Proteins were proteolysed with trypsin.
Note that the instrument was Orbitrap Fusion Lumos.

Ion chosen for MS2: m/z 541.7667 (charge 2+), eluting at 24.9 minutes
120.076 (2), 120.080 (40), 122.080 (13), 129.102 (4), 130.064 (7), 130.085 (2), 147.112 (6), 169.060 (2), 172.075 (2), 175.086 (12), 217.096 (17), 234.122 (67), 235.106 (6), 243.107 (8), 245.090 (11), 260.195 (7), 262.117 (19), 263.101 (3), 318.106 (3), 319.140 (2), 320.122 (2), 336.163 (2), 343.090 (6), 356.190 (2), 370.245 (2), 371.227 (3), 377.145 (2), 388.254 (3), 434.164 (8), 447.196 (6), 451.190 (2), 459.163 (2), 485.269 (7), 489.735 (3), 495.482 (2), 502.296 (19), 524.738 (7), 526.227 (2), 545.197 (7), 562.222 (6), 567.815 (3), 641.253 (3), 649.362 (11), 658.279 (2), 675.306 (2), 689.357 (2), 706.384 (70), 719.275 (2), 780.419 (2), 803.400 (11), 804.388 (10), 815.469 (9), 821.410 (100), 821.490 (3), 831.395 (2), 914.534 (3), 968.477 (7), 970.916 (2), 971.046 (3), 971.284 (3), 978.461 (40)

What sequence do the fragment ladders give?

Precursor: m/z 541.7667; charge: 2+; neutral mass: 1081.519 Da.

We read the y series from the C-terminus, starting from water plus a proton (19.018):
y1 147.112: +128.094 = K
y2 260.195: +113.083 = L/I
y3 388.254: +128.059 = Q
y4 502.296: +114.042 = N
y5 649.362: +147.066 = F
y6 706.384: +57.022 = G
y7 821.410: +115.026 = D
y8 968.477: +147.067 = F
Intact peptide (MH+) less the final y ion: 114.05 = N

b series read N-terminus first; origin at a proton (1.007):
b2 262.117: +261.110 = tentatively F + N, order unknown
b3 377.145: +115.028 = D
b4 434.164: +57.019 = G

Peptide: NFDGFNQLK | calculated mass: 1081.519 Da. The ladders do not distinguish L from I.

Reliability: confident
Labelled peaks:
Imm-F 120.080
y1-H2O 129.102
y1-NH3 130.085
y1 147.112
a2 234.122
int FD-CO 235.106
int NQ 243.107
b2-NH3 245.090
y2 260.195
b2 262.117
int FD 263.101
int GFN 319.140
int FDG 320.122
int NQL 356.190
y3-H2O 370.245
y3-NH3 371.227
b3 377.145
y3 388.254
b4 434.164
int GFNQ 447.196
y4-NH3 485.269
y4 502.296
y5 649.362
y6-NH3 689.357
y6 706.384
y7-H2O 803.400
y7-NH3 804.388
y7 821.410
y8 968.477